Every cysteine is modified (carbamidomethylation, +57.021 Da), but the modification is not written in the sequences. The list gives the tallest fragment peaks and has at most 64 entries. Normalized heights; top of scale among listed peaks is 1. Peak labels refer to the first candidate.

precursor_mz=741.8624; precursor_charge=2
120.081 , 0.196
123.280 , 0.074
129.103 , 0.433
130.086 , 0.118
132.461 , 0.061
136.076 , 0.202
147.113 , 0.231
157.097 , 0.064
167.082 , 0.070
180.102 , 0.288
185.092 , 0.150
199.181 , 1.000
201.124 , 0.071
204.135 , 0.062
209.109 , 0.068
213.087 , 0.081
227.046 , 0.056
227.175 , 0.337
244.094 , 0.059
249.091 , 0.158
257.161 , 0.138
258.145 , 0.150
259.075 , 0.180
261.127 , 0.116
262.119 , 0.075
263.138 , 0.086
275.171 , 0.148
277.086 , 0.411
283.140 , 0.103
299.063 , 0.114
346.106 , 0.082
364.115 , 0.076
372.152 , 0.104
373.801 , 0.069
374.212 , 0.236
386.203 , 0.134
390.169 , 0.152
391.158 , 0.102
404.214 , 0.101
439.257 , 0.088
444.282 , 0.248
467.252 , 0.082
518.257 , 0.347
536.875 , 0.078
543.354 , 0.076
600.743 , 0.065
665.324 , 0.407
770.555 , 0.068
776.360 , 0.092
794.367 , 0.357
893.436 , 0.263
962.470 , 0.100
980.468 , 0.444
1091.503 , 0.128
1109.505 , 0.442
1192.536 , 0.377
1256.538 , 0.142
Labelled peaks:
ion	m/z
F immonium	120.081
y1-H2O+	129.103
y1-NH3+	130.086
y1+	147.113
a2+	199.181
b2+	227.175
NE internal	244.094
M(+15.99)E-CO internal	249.091
y2-H2O+	257.161
y2-NH3+	258.145
M(+15.99)E-H2O internal	259.075
IM(+15.99) internal	261.127
FN internal	262.119
y2+	275.171
M(+15.99)E internal	277.086
M(+15.99)ES-H2O internal	346.106
M(+15.99)ES internal	364.115
NEQ internal	372.152
b3+	374.212
y3-H2O+	386.203
IM(+15.99)E internal	390.169
EFN internal	391.158
y3+	404.214
b4-CH4SO+	439.257
y4+	518.257
y5+	665.324
y6-H2O+	776.360
y6+	794.367
y7+	893.436
y8+	980.468
y9-H2O+	1091.503
y9+	1109.505
y10+	1256.538
Top candidate: IIM(+15.99)ESVEFNEQK
How sure: 99%
Mods: oxidation on M3; Chemical formula: C64H103N15O23S; Mass error: +2.1 ppm; Explained intensity: 73%; Bond coverage: 10 of 11; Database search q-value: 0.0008; Measured neutral mass: 1481.710 Da

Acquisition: The sample: organism: Clostridium kluyveri-dominated enrichment culture; material: cell pellet; medium: mineral medium. Enzyme: trypsin. Instrument: Q Exactive (fragmentation by HCD).